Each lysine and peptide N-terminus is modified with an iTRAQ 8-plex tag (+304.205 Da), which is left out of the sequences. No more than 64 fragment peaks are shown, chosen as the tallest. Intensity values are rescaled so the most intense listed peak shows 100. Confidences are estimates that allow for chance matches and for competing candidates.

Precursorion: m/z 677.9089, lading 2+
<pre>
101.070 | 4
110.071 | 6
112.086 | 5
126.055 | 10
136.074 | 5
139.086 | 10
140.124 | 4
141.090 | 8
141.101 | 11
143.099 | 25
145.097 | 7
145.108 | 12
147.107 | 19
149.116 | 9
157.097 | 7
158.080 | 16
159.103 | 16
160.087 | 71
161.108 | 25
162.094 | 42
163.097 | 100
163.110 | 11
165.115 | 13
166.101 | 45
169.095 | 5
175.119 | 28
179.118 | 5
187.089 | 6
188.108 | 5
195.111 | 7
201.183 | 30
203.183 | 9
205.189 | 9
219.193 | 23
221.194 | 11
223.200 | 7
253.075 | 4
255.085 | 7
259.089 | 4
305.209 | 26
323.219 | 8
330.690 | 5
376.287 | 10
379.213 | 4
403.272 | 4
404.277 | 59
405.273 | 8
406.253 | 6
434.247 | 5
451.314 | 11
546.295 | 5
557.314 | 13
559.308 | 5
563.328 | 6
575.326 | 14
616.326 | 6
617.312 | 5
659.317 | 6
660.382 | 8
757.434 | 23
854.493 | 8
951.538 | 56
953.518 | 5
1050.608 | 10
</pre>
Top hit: VPPPPPPPPR
Reliability: confident
Modifications: only the fixed ones
Molecular formula: C58[13C]7H103N16[15N]O14
Monoisotopic mass: 1353.8076 Da
Backbone bonds with an ion: 6 of 9
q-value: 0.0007
Protein match: RNA binding motif protein 4.3 (A0A3Q1EED2)
Precursor neutral mass: 1353.803 Da
Ion assignments: 112.086 -> Imm-R-17; 175.119 -> y1; 305.209 -> whole tag; 376.287 -> a1; 404.277 -> b1; 563.328 -> y5; 660.382 -> y6; 757.434 -> y7; 854.493 -> y8; 951.538 -> y9

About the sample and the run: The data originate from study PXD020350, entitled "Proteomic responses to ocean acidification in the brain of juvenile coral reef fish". The sample material stems from Acanthochromis polyacanthus. Experimental condition: material: whole brain; time: juvenile, 5 weeks old; extract: protein, tryptic peptides, SCX fractionated; mixed channels: control and elevated CO2 (short-term, long-term, inter-generational) for sensitive and tolerant parental phenotypes. The peptides come from proteins digested with trypsin. Measurements were performed with Q Exactive HF as the instrument.